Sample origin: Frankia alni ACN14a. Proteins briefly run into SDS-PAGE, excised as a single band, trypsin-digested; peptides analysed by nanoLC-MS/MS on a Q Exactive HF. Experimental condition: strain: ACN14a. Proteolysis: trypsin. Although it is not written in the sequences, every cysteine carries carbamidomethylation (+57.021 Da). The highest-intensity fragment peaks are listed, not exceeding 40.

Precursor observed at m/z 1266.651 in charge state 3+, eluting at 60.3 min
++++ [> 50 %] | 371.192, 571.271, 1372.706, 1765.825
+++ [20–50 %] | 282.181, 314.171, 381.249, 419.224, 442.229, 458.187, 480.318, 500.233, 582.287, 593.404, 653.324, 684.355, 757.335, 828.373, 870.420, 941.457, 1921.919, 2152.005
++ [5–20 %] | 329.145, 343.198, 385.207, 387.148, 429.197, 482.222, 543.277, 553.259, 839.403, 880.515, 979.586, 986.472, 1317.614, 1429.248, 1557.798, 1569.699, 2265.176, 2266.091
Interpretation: DAAIEAIDAAIPLAVVITEGVPVHDTTEFWAYGQSK 90%
Modified residues: none; Theoretical neutral mass: 3796.9200 Da; Matched intensity: 82%; Bond coverage: 17 of 35; Taxon: Frankia alni; Precursor neutral mass: 3796.931 Da; Residues the ladder does not order: D1-I4, D8-A9, P12-I17, T18-E19, G20-V21, P22-V23, H24-D25, T26-E28, G33-K36
Peak identities:
282.181 → int. AIP
314.171 → int. AIE
343.198 → a4
371.192 → b4
381.249 → int. PLAV
385.207 → int. AAIE
419.224 → y4
429.197 → int. EAID
480.318 → int. PLAVV
482.222 → b5-H2O
500.233 → b5
543.277 → a6
553.259 → b6-H2O
571.271 → b6
582.287 → y5
593.404 → int. PLAVVI
653.324 → y6
684.355 → b7
839.403 → y7
870.420 → b9
941.457 → b10
986.472 → y8
1317.614 → y11
1372.706 → y25^2
1429.248 → y26^2
1557.798 → y29^2
1569.699 → y13
1765.825 → y15
1921.919 → y17
2152.005 → y19